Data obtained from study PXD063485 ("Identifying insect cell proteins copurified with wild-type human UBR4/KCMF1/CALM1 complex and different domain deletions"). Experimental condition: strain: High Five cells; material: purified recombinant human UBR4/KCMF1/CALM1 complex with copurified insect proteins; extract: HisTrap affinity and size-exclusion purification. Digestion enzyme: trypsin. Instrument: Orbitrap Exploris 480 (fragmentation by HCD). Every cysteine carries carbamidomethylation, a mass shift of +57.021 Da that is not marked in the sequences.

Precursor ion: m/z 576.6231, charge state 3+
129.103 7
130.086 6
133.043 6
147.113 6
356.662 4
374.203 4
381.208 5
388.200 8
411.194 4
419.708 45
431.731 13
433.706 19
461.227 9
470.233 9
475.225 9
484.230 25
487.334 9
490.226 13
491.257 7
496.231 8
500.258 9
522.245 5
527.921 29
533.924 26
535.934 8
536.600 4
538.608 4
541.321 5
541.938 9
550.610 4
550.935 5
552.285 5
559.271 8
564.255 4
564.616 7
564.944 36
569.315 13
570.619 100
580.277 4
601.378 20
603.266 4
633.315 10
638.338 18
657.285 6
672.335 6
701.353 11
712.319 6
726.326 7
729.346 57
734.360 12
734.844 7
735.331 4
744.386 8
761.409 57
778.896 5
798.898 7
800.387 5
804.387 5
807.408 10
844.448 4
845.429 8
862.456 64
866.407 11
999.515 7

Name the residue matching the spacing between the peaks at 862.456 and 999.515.
The spacing comes out at 137.059. That corresponds to histidine (H), residue mass 137.059.

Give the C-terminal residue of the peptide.
Residue: lysine (K).

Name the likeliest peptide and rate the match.
NGGRALCHTCNARIK (0.99)

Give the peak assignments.
y1 147.113; y4 487.334; y5 601.378; y6 761.409; y6²⁺ 381.208; y7 862.456; y7²⁺ 431.731; y8 999.515; y8²⁺ 500.258; y9²⁺ 580.277; y11²⁺ 672.335; y13²⁺ 778.896; y14²⁺ 807.408; y14³⁺ 538.608; b6 569.315; b7 729.346; b8 866.407; b8²⁺ 433.706; b9²⁺ 484.230; y1-H2O 129.103; y1-NH3 130.086; y6-NH3 744.386; y7-H2O 844.448; y7-NH3 845.429; y8-H2O²⁺ 491.257; y14-NH3²⁺ 798.898; b6-NH3 552.285; b7-NH3 712.319; b7-NH3²⁺ 356.662; b9-H2O²⁺ 475.225; b13-NH3²⁺ 726.326; a6 541.321; a7 701.353; precursor-H2O³⁺ 570.619; imm C(cam) 133.043